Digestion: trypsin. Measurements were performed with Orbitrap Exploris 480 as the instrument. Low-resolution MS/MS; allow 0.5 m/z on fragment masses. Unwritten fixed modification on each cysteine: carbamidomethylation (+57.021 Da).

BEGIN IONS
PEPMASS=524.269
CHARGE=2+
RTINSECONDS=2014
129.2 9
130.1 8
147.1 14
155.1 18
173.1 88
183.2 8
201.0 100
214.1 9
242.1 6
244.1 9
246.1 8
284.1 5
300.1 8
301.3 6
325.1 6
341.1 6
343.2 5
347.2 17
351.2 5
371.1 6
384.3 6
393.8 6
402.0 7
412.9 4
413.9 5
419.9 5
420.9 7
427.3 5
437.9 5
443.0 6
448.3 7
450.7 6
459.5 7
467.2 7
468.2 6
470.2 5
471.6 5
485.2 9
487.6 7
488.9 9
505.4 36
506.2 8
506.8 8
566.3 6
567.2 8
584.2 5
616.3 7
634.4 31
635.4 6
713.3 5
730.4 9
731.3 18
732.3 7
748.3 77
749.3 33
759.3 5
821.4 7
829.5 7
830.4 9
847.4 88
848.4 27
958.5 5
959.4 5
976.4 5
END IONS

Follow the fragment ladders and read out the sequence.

A neutral mass of 1046.523 Da follows from the precursor at m/z 524.269 with charge 2+.

Here is the y series, read from the C-terminus and starting from water plus a proton (19.018):
y1 147.1: +128.1 = K/Q
y2 246.1: +99.0 = V
y3 347.2: +101.1 = T
y4 448.3: +101.1 = T
y5 505.4: +57.1 = G
y6 634.4: +129.0 = E
y7 748.3: +113.9 = N
y8 847.4: +99.1 = V
y9 976.4: +129.0 = E
From the final y ion to the whole peptide (MH+): 71.1 = A

For the b series, read from the N-terminus and start from a proton (1.007):
b2 201.0: +200.0 = a mass that would fit A + E, or L/I + S, or T + V
b3 300.1: +99.1 = V

Match: AEVNEGTTVK, calculated mass 1046.524 Da. Caveat: nothing in these steps tells K from Q.

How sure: near certain
Fragment matches:
  129.2 y1-H2O+
  147.1 y1+
  173.1 a2+
  183.2 b2-H2O+
  201.0 b2+
  244.1 y5-H2O++
  246.1 y2+
  300.1 b3+
  347.2 y3+
  448.3 y4+
  488.9 y9++
  505.4 y5+
  506.2 y5+ isotope
  616.3 y6-H2O+
  634.4 y6+
  635.4 y6+ isotope
  730.4 y7-H2O+
  731.3 y7-NH3+
  732.3 y7-NH3+ isotope
  748.3 y7+
  749.3 y7+ isotope
  829.5 y8-H2O+
  830.4 y8-NH3+
  847.4 y8+
  848.4 y8+ isotope
  958.5 y9-H2O+
  959.4 y9-NH3+
  976.4 y9+